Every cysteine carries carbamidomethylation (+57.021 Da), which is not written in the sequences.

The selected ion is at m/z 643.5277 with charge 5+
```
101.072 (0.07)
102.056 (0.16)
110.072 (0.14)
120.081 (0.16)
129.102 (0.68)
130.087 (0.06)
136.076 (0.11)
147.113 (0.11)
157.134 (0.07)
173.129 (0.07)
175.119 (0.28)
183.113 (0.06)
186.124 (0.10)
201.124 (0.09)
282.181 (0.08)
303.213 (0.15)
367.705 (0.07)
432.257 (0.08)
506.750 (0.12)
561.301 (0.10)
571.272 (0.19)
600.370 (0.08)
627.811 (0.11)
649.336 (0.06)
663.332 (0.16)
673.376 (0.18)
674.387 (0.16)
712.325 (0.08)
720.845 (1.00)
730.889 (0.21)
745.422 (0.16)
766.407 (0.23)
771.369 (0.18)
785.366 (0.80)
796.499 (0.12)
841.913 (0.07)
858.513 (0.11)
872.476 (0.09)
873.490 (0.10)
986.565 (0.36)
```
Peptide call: RQAQQERDELADEIAN[Deamidated]SSGKGALALEEKR
Reliability: 0.99
PTMs: deamidation on N16; Formula: C131H221N43O51; Calculated monoisotopic mass: 3212.6022 Da; Error: -0.0 ppm; Share of listed intensity explained: 67%; Species: Homo sapiens
Fragment assignments: 101.072 -> Q immonium; 102.056 -> E immonium; 175.119 -> y1+; 186.124 -> internal GK; 303.213 -> y2+; 432.257 -> y3+; 506.750 -> b8++; 561.301 -> y4+; 571.272 -> b9++; 627.811 -> b10++; 663.332 -> b11++; 673.376 -> y13++; 674.387 -> y5+; 720.845 -> b12++; 730.889 -> y14++; 745.422 -> y6+; 766.407 -> y15++; 785.366 -> b13++; 841.913 -> b14++; 858.513 -> y7+; 986.565 -> y9+

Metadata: This sample is of Homo sapiens origin. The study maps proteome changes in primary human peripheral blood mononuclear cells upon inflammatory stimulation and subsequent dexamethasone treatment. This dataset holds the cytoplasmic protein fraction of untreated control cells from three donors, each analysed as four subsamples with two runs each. Conditions of this sample: material: peripheral blood mononuclear cells; treatment: untreated control; extract: cytoplasmic proteins; method: LC-MS/MS, Q Exactive. Protease: trypsin. MS2 fragmentation method: HCD.